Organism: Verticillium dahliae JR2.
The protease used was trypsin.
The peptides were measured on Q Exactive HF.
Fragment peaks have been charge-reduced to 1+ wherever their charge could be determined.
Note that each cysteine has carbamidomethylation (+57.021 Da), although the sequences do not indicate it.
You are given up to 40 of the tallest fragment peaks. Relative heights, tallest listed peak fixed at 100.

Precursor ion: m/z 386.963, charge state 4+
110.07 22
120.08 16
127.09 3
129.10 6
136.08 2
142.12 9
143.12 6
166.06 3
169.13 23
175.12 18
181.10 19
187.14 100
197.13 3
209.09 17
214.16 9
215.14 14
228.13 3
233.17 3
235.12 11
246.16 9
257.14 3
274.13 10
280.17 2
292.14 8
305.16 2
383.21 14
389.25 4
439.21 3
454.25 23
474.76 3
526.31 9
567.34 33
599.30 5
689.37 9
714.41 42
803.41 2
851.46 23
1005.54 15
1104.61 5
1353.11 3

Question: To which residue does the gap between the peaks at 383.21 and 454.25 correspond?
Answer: The peaks are 71.04 apart, matching alanine (A) with residue mass 71.04.

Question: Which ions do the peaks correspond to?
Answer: 110.07: H immonium; 120.08: F immonium; 175.12: y1; 187.14: a2; 197.13: b2-H2O; 215.14: b2; 235.12: int(PH); 246.16: y2; 292.14: int(GPH); 383.21: y3; 439.21: int(GPHF); 454.25: y4; 474.76: y8++; 567.34: y5; 714.41: y6; 851.46: y7; 1005.54: y9; 1104.61: y10

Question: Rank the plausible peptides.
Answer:
  TIEPVGPHFLAHAR - 0.99

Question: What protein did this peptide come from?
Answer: J domain-containing protein (BJF96_g3646, A0A2J8DTF0), residues 37 to 50.

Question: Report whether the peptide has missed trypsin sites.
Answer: Missed cleavages: none.